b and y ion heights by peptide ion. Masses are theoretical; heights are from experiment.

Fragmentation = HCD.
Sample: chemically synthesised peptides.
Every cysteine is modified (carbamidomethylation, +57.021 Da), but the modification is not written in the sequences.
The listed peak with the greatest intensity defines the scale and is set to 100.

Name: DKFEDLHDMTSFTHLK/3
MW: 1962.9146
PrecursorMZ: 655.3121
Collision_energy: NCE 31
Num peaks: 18
147.113 66 y1
244.129 42 b2
260.197 32 y2
391.198 14 b3
443.209 18 b7++
500.722 34 b8++
608.793 38 y10++
635.267 23 b5
645.372 15 y5
665.335 46 y11++
722.848 20 y12++
732.404 24 y6
748.351 20 b6
787.369 40 y13++
833.452 38 y7
860.904 100 y14++
964.492 24 y8
1079.519 38 y9

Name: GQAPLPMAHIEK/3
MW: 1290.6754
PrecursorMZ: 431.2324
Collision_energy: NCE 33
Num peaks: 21
147.113 12 y1
186.087 100 b2
257.124 18 b3
263.653 2 y4++
276.155 6 y2
299.171 2 y5++
354.177 1 b4
364.692 1 y6++
389.239 8 y3
413.218 69 y7++
452.229 5 b9++
467.261 1 b5
469.760 5 y8++
518.286 2 y9++
526.298 15 y4
553.805 1 y10++
597.336 23 y5
728.376 17 y6
825.429 92 y7
938.513 9 y8
1035.566 1 y9

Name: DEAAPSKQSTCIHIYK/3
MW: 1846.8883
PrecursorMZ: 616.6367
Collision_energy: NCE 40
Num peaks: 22
147.113 17 y1
245.077 100 b2
280.663 1 y4++
310.176 22 y2
316.114 33 b3
387.151 2 b4
423.260 7 y3
511.260 2 y8++
560.319 11 y4
575.290 1 y9++
639.337 3 y10++
673.403 3 y5
682.853 2 y11++
699.331 1 b7
731.380 4 y12++
827.389 1 b8
833.434 3 y6
934.482 3 y7
1021.514 9 y8
1149.572 4 y9
1277.667 1 y10
1364.699 1 y11

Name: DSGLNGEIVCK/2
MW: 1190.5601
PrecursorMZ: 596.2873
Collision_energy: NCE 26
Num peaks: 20
147.113 15 y1
203.066 24 b2
260.088 32 b3
307.143 38 y2
373.172 15 b4
406.212 23 y3
410.205 5 y7++
466.747 2 y8++
487.215 6 b5
495.258 4 y9++
519.296 17 y4
538.774 1 y10++
648.339 10 y5
673.279 4 b7
705.360 53 y6
786.363 3 b8
819.403 100 y7
885.431 3 b9
932.487 10 y8
989.508 25 y9

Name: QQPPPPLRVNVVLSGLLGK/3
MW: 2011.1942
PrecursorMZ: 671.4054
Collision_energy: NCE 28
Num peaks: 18
147.113 1 y1
204.134 2 y2
257.124 21 b2
317.218 2 y3
354.177 5 b3
451.230 1 b4
487.324 1 y5
574.356 2 y6
613.854 1 b11++
627.898 1 y12++
687.440 3 y7
732.967 4 y14++
763.446 1 b14++
781.493 22 y15++
786.508 2 y8
830.019 42 y16++
878.546 100 y17++
1561.979 1 y15

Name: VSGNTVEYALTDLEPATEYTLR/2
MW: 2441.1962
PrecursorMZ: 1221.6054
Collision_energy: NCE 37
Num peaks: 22
175.119 30 y1
187.108 3 b2
244.129 1 b3
288.203 6 y2
358.172 22 b4
389.251 8 y3
459.220 15 b5
552.314 27 y4
558.288 8 b6
681.357 7 y5
687.331 3 b7
782.404 6 y6
853.441 3 y7
950.494 100 y8
1079.537 17 y9
1192.621 42 y10
1307.648 18 y11
1408.695 32 y12
1521.780 22 y13
1592.817 21 y14
1755.880 10 y15
1884.923 7 y16

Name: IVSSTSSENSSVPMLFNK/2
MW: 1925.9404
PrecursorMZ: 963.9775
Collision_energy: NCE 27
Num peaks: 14
147.113 5 y1
213.160 6 b2
261.156 19 y2
300.192 3 b3
408.224 22 y3
521.308 6 y4
749.401 100 y6
848.470 4 y7
857.901 5 y16++
935.502 5 y8
1022.534 13 y9
1136.577 11 y10
1352.651 9 y12
1439.683 4 y13

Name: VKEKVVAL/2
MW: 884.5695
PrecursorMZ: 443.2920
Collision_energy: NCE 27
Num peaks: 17
132.102 57 y1
203.139 55 y2
228.171 21 b2
243.158 1 b4++
302.207 3 y3
342.226 7 b6++
357.213 23 b3
377.745 26 b7++
393.758 72 y7++
401.276 2 y4
485.308 11 b4
529.371 9 y5
584.377 27 b5
658.413 100 y6
683.445 41 b6
754.482 43 b7
786.508 31 y7

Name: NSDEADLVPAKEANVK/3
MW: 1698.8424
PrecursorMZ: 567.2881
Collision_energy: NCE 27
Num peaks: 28
147.113 6 y1
202.082 40 b2
246.181 2 y2
317.109 7 b3
344.703 2 y6++
360.224 2 y3
380.222 1 y7++
428.748 93 y8++
431.261 5 y4
446.152 5 b4
478.282 15 y9++
517.189 1 b5
534.824 20 y10++
560.304 6 y5
592.338 43 y11++
627.856 60 y12++
632.216 4 b6
688.399 5 y6
692.378 44 y13++
745.300 5 b7
749.891 89 y14++
759.436 5 y7
793.407 38 y15++
844.368 1 b8
856.489 100 y8
955.557 9 y9
1068.641 2 y10
1183.668 2 y11

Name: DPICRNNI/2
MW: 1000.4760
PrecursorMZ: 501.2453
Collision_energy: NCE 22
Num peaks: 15
132.102 6 y1
213.087 22 b2
246.145 6 y2
326.171 24 b3
360.188 1 y3
378.677 5 b6++
395.205 25 y6++
435.698 47 b7++
443.732 42 y7++
516.289 17 y4
642.303 4 b5
676.320 100 y5
756.346 10 b6
789.404 54 y6
870.389 15 b7

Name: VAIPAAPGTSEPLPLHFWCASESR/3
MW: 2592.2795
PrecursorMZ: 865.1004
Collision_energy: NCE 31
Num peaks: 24
171.113 22 b2
175.119 6 y1
262.151 8 y2
284.197 7 b3
452.287 3 b5
478.226 3 y4
523.324 6 b6
549.263 5 y5
590.254 9 y9++
695.322 19 y11++
709.293 6 y6
800.390 21 y13++
895.373 16 y7
908.428 9 y15++
958.952 7 y16++
987.462 11 y17++
1035.989 100 y18++
1042.441 16 y8
1071.507 20 y19++
1107.026 10 y20++
1155.552 33 y21++
1179.500 10 y9
1389.637 23 y11
1599.774 15 y13